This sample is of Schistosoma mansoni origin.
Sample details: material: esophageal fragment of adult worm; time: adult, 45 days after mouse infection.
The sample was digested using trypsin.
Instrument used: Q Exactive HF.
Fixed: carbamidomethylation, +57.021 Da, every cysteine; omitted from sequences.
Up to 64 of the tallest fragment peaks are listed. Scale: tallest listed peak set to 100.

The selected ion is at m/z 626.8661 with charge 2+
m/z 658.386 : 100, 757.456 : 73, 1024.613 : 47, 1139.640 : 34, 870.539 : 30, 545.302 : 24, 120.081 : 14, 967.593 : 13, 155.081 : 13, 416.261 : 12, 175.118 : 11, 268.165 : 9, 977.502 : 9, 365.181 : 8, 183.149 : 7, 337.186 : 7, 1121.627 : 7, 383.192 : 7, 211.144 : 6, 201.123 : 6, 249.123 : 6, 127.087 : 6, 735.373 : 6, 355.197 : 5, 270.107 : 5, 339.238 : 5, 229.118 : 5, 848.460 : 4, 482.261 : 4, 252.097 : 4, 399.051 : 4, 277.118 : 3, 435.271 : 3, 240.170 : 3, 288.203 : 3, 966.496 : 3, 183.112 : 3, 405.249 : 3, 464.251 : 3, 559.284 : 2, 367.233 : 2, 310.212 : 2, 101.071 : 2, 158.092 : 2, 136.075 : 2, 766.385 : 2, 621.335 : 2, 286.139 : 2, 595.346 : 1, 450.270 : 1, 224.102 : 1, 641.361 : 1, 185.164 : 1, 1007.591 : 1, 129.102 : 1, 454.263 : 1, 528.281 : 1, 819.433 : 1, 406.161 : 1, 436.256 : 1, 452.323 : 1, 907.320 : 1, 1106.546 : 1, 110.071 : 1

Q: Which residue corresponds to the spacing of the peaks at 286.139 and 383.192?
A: It works out to 97.053, which fits proline (P) (residue mass 97.053).

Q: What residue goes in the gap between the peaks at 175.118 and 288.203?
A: The residue mass of leucine or isoleucine (L/I) is 113.084, which matches the gap of 113.085.

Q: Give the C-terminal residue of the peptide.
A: Residue: arginine (R).

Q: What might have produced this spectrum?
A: IDGPLVLEQLR
Assignment confidence: 0.99

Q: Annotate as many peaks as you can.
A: {"101.07": "immonium Q", "127.09": "int GP-CO", "155.08": "int GP", "158.09": "y1-NH3", "175.12": "y1", "183.15": "int PL-CO", "201.12": "a2", "211.14": "int PL", "229.12": "b2", "268.17": "int GPL", "270.11": "int DGP", "286.14": "b3", "288.20": "y2", "310.21": "int PLV", "355.20": "a4", "365.18": "b4-H2O", "367.23": "int GPLV", "383.19": "b4", "416.26": "y3", "528.28": "y4-NH3", "545.30": "y4", "595.35": "b6", "641.36": "y5-NH3", "658.39": "y5", "757.46": "y6", "870.54": "y7", "967.59": "y8", "1007.59": "y9-NH3", "1024.61": "y9", "1121.63": "y10-H2O", "1139.64": "y10"}